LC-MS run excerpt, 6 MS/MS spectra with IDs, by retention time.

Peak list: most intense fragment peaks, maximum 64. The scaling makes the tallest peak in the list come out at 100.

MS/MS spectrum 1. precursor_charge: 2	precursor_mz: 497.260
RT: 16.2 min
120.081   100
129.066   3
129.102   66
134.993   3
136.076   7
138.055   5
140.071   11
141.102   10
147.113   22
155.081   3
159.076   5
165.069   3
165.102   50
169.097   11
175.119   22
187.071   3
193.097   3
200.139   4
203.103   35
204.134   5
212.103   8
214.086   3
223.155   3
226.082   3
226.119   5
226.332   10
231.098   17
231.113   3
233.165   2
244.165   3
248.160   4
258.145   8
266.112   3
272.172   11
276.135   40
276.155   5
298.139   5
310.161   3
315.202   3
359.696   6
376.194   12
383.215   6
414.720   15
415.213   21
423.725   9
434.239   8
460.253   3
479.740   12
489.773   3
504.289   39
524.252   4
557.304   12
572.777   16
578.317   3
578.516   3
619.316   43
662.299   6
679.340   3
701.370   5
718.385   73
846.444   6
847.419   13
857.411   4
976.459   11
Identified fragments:
| m/z | ion |
|---|---|
| 175.119 | y1 |
| 376.194 | y3 |
| 504.289 | y4 |
| 619.316 | y5 |
| 310.161 | y5^2 |
| 718.385 | y6 |
| 359.696 | y6^2 |
| 846.444 | y7 |
| 423.725 | y7^2 |
| 276.135 | b2 |
| 414.720 | y7-18^2 |
| 415.213 | y7-17^2 |
| 120.081 | imm. F |
Peptide call: FQVDKSNR
Reliability: very high
Competing matches: n/a
Modified residues: none; Elemental formula: C42H68N14O14; Matched intensity: 46%; Precursor neutral mass: 992.505 Da

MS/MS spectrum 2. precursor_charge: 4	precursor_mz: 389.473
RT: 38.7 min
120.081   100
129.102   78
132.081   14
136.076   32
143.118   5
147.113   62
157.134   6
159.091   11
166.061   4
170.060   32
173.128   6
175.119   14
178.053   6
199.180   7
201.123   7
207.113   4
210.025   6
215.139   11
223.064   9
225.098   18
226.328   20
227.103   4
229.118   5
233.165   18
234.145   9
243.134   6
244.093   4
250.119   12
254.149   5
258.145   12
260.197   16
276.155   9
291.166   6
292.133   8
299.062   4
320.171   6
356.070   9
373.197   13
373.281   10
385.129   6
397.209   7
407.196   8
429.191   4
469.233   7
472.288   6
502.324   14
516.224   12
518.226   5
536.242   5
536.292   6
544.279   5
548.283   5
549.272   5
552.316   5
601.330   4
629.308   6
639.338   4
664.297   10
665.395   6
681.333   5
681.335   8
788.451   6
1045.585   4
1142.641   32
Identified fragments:
| m/z | ion |
|---|---|
| 147.113 | y1 |
| 260.197 | y2 |
| 788.451 | y7 |
| 1045.585 | y9 |
| 1142.641 | y10 |
| 639.338 | b6 |
| 129.102 | y1-18 |
Peptide call: EGILPEKAEEAKLK
Reliability: high
Competing matches: n/a
Modified residues: none; Elemental formula: C69H119N17O23; Matched intensity: 25%; Precursor neutral mass: 1553.863 Da

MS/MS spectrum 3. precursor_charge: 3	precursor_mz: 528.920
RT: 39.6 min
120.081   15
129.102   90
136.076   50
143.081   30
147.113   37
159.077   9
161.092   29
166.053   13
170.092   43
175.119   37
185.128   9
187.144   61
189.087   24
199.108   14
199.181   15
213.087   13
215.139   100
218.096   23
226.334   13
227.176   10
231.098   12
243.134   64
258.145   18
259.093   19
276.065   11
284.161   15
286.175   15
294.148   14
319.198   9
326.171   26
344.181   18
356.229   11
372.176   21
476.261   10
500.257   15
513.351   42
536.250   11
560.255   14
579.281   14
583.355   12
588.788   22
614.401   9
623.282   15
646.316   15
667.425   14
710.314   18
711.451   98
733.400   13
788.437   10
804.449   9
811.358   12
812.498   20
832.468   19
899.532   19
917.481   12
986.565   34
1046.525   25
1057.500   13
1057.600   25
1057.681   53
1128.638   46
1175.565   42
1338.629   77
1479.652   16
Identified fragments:
| m/z | ion |
|---|---|
| 166.053 | y1 |
| 294.148 | y2 |
| 536.250 | y4 |
| 623.282 | y5 |
| 710.314 | y6 |
| 811.358 | y7 |
| 189.087 | b2 |
| 560.255 | b5 |
| 646.316 | y6-64 |
| 284.161 | b3-18 |
| 161.092 | a2 |
Peptide call: STIEEITTSSNQKM[+15.9949]
Reliability: high
Competing matches: n/a
Modified residues: oxidation on M14; Elemental formula: C63H109N17O28S; Matched intensity: 11%; Precursor neutral mass: 1583.738 Da
Likely interfering peptide: IETIAASSTPTPIRK, 3+, precursor 528.97. Ions: y1 147.113, b2 243.134, b3 344.181, y4 513.351, y5 614.401, y6 711.451, y7 812.498, y8 899.532, y9 986.565, y10 1057.600, y11 1128.638

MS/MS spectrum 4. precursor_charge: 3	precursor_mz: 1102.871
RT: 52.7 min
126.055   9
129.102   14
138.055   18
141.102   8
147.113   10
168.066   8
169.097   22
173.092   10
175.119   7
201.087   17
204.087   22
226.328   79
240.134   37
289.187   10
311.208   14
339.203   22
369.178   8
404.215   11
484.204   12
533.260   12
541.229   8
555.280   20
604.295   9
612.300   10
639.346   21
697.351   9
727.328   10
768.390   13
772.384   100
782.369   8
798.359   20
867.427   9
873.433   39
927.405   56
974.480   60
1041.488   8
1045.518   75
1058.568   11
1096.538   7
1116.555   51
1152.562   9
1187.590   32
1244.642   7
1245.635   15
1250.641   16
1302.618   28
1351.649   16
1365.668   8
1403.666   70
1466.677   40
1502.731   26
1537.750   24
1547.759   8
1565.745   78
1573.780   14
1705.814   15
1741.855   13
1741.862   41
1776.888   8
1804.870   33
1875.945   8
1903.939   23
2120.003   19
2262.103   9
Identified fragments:
| m/z | ion |
|---|---|
| 147.113 | y1 |
| 289.187 | y3 |
| 404.215 | y4 |
| 533.260 | y5 |
| 604.295 | y6 |
| 772.384 | y8 |
| 873.433 | y9 |
| 974.480 | y10 |
| 1045.518 | y11 |
| 1116.555 | y12 |
| 1187.590 | y13 |
| 1302.618 | y14 |
| 1403.666 | y15 |
| 1502.731 | y16 |
| 1573.780 | y17 |
| 1741.862 | y19 |
| 201.087 | b2 |
| 541.229 | b6 |
| 798.359 | b8 |
| 927.405 | b9 |
| 1152.562 | b11 |
| 1351.649 | b13 |
| 1466.677 | b14 |
| 1565.745 | b15 |
| 867.427 | b17^2 |
| 1804.870 | b18 |
| 1903.939 | b19 |
| 2120.003 | b21 |
| 2262.103 | b23 |
| 129.102 | y1-18 |
| 173.092 | a2 |
| 1537.750 | a15 |
| 1776.888 | a18 |
| 1875.945 | a19 |
| 141.102 | int. PA-28 |
| 169.097 | int. PA |
| 240.134 | int. PAA |
| 339.203 | int. VPAA |
| 369.178 | int. PAAE |
| 484.204 | int. PAAED |
| 555.280 | int. PAKEE |
| 639.346 | int. PKQADV |
Peptide call: AEDGPAKEEPKQADVPAAVTDAAATTPAAEDAAK
Reliability: very high
Competing matches: n/a
Modified residues: none; Elemental formula: C139H224N38O55; Matched intensity: 78%; Precursor neutral mass: 3305.591 Da

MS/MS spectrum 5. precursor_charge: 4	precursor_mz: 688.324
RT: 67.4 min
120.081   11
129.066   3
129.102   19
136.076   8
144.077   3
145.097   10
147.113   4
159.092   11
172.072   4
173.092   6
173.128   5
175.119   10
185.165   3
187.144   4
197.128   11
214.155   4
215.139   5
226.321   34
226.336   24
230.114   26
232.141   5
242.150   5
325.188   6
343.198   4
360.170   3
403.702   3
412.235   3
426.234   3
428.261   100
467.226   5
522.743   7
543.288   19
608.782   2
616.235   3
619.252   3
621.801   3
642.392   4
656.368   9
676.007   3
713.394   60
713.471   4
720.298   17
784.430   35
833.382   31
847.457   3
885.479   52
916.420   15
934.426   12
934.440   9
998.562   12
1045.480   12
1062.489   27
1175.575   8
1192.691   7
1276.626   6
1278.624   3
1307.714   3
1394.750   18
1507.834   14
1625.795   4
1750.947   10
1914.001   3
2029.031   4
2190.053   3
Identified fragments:
| m/z | ion |
|---|---|
| 175.119 | y1 |
| 642.392 | y6 |
| 1192.691 | y11 |
| 1307.714 | y12 |
| 1394.750 | y13 |
| 1507.834 | y14 |
| 847.457 | y15^2 |
| 1750.947 | y16 |
| 1914.001 | y17 |
| 2029.031 | y18 |
| 172.072 | b2 |
| 428.261 | y4-18 |
| 144.077 | a2 |
| 120.081 | imm. F |
| 136.076 | imm. Y |
| 159.092 | imm. W |
Peptide call: NGFDQC[+57.0215]DYGWLSDASVRHPVTVAR
Reliability: high
Competing matches: n/a
Modified residues: carbamidomethylation on C6; Elemental formula: C119H176N36O38S; Matched intensity: 28%; Precursor neutral mass: 2749.267 Da
Likely interfering peptide: KAC[+57.0215]GDSTLTQITAGLDPVGR, 3+, precursor 687.35. Ions: y2 232.141, b3 360.170, y5 543.288, b6 619.252, y7 713.394, b7 720.298, y8 784.430, b8 833.382, y9 885.479, b9 934.426, y10 998.562, b10 1062.489, b11 1175.575, b12 1276.626

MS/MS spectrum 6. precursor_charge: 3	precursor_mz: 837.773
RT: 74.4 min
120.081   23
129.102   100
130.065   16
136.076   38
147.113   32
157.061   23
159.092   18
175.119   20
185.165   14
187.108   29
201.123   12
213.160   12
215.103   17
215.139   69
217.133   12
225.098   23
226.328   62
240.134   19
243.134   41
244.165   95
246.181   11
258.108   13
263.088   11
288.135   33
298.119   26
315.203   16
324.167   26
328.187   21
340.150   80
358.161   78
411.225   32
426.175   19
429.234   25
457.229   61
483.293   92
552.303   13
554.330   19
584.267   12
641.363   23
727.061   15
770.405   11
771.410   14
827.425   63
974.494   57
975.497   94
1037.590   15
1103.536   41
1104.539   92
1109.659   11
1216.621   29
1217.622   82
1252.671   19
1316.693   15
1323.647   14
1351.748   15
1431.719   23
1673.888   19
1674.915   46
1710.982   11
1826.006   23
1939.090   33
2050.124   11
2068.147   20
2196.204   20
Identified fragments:
| m/z | ion |
|---|---|
| 147.113 | y1 |
| 246.181 | y2 |
| 1710.982 | y15 |
| 1826.006 | y16 |
| 1939.090 | y17 |
| 2068.147 | y18 |
| 2196.204 | y19 |
| 129.102 | y1-18 |
| 2050.124 | y18-18 |
| 298.119 | b2-18 |
| 426.175 | b3-18 |
| 288.135 | a2 |
| 159.092 | imm. W |
Peptide call: EWQELDDAEKAQREPLLTLVK
Reliability: high
Competing matches: n/a
Modified residues: none; Elemental formula: C111H179N29O37; Matched intensity: 17%; Precursor neutral mass: 2510.297 Da
Likely interfering peptide: EIDVLEFGESAPAAPK, 2+, precursor 836.92. Ions: b2 243.134, y2 244.165, y3 315.203, b3 358.161, b4 457.229, y5 483.293, y6 554.330, y7 641.363, y8 770.405, y9 827.425, y10 974.494, y11 1103.536, y12 1216.621

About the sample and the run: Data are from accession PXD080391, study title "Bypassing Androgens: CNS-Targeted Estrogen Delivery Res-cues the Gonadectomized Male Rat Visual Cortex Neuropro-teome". Species: Rattus norvegicus. Conditions of this sample: strain: Brown Norway; material: visual cortex. Digestion of the proteins employed trypsin. Instrument used: Orbitrap Exploris 480.